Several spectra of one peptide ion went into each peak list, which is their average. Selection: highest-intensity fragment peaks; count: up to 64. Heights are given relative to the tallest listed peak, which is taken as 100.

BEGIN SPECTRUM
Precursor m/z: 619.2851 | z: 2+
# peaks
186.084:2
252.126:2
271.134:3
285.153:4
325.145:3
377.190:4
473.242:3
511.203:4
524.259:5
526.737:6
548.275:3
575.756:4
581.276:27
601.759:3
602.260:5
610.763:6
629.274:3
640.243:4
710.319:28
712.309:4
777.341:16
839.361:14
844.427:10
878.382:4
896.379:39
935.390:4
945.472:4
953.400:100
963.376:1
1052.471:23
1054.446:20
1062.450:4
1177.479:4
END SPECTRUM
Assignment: ANVGGEEGFAMR
Probability correct: 0.99
Other possibilities: nothing close
PTMs: none | Chemical formula: C51H80N16O18S | Residues the ladder does not order: A1-N2, A10-R12
Ions assigned: 186.084: b_2, 271.134: internal-NVG, 285.153: b_3, 325.145: b_4-NH3, 377.190: y_3, 511.203: b_6-NH3, 524.259: y_4, 526.737: y_10(2+), 581.276: y_5, 610.763: p-NH3(2+), 640.243: b_7-NH3, 710.319: y_6, 839.361: y_7, 878.382: y_8-H2O, 896.379: y_8, 935.390: y_9-H2O, 953.400: y_9, 1052.471: y_10

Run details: The sample under study is from Zea mays. The peptide ions were fragmented by CID.